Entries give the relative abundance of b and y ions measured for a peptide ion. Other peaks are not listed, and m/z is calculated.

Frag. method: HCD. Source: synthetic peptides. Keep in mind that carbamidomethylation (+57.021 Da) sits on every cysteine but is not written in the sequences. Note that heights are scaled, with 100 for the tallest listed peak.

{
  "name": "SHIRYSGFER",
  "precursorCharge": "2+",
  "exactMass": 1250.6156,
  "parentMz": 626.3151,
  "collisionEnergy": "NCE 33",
  "mz": [175.119, 225.098, 304.162, 338.182, 451.230, 457.728, 474.738, 494.283, 508.251, 514.270, 539.259, 582.799, 595.283, 657.347, 744.379, 758.347, 801.400, 948.469, 1077.511],
  "abundance": [96, 100, 4, 21, 3, 5, 5, 13, 7, 11, 9, 7, 30, 5, 3, 29, 8, 16, 39],
  "ion": ["y1", "b2", "y2", "b3", "y3", "y7++", "b8++", "b4", "y4", "y8++", "b9++", "y9++", "y5", "b5", "b6", "y6", "b7", "b8", "b9"]
}

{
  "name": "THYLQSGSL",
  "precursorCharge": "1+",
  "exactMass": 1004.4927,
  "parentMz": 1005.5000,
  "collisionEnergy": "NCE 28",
  "mz": [239.114, 363.187, 402.177, 491.246, 515.261, 604.330, 643.320, 730.352, 767.393, 787.373, 874.405, 904.452],
  "abundance": [50, 4, 100, 13, 61, 16, 52, 26, 21, 18, 25, 7],
  "ion": ["b2", "y4", "b3", "y5", "b4", "y6", "b5", "b6", "y7", "b7", "b8", "y8"]
}

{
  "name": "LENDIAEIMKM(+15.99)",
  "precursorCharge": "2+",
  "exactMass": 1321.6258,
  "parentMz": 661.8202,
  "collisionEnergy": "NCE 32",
  "mz": [166.053, 243.134, 294.148, 357.177, 425.189, 472.204, 538.273, 585.288, 656.325, 667.315, 738.352, 785.368, 851.437, 898.452, 966.463, 1080.506, 1209.549],
  "abundance": [34, 91, 80, 13, 61, 59, 34, 9, 20, 30, 100, 9, 26, 4, 18, 38, 7],
  "ion": ["y1", "b2", "y2", "b3", "y3", "b4", "y4", "b5", "b6", "y5", "y6", "b7", "y7", "b8", "y8", "y9", "y10"]
}

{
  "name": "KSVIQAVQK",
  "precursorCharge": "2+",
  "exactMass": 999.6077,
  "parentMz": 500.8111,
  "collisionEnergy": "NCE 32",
  "mz": [147.113, 216.134, 275.171, 315.203, 374.240, 445.277, 573.336, 627.382, 686.420, 726.451, 785.488, 872.520],
  "abundance": [100, 7, 17, 7, 10, 20, 13, 20, 30, 17, 20, 57],
  "ion": ["y1", "b2", "y2", "b3", "y3", "y4", "y5", "b6", "y6", "b7", "y7", "y8"]
}

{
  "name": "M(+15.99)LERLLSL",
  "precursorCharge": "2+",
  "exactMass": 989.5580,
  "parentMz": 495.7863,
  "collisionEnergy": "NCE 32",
  "mz": [132.102, 219.134, 261.127, 273.639, 330.181, 332.218, 386.723, 390.169, 430.239, 546.270, 601.403, 659.354, 730.446, 772.439, 843.530, 859.471],
  "abundance": [55, 100, 10, 23, 19, 1, 2, 5, 5, 37, 21, 63, 77, 71, 30, 28],
  "ion": ["y1", "y2", "b2", "b4++", "b5++", "y3", "b6++", "b3", "b7++", "b4", "y5", "b5", "y6", "b6", "y7", "b7"]
}

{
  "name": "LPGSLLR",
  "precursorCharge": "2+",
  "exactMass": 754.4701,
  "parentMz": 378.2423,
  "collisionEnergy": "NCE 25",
  "mz": [175.119, 211.144, 321.700, 488.319, 545.341, 642.393],
  "abundance": [1, 3, 100, 4, 28, 22],
  "ion": ["y1", "b2", "y6++", "y4", "y5", "y6"]
}

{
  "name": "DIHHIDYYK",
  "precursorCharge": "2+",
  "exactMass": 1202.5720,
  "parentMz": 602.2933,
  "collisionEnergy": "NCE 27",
  "mz": [147.113, 229.118, 310.176, 366.177, 419.708, 447.709, 473.239, 488.238, 503.236, 529.241, 544.780, 588.266, 616.320, 701.350, 731.347, 838.409, 894.410, 975.468, 1057.474],
  "abundance": [23, 2, 14, 42, 7, 5, 23, 100, 16, 5, 23, 12, 10, 18, 21, 46, 16, 9, 11],
  "ion": ["y1", "b2", "y2", "b3", "y6++", "b7++", "y3", "y7++", "b4", "b8++", "y8++", "y4", "b5", "y5", "b6", "y6", "b7", "y7", "b8"]
}